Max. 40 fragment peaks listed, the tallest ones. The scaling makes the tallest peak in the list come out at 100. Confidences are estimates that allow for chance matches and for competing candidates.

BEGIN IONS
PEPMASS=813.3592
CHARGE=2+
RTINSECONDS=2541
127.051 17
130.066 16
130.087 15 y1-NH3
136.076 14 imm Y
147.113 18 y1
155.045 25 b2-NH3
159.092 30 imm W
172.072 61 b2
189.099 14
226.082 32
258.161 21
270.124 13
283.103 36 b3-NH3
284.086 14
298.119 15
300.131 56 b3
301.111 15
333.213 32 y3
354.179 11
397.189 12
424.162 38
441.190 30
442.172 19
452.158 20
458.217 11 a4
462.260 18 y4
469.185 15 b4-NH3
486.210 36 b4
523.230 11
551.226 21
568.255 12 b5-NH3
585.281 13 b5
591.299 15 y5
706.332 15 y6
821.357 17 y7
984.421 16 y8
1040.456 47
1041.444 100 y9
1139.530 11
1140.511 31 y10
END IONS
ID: GNQWVGYDDQ(deam)ESVK [firm, 99%]
Elemental formula: C70H100N18O27; Theoretical neutral mass: 1624.7005 Da; Matched intensity: 61%; Cleavages seen: 11 of 13; Protein: Chitinase-3-like protein 1 (CHI3L1, P36222); Position in protein: 322-335; Order taken from the database: G1-N2, S12-V13

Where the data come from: Source organism: Homo sapiens. Enzyme used for proteolysis: trypsin. Ion dissociation was performed by HCD.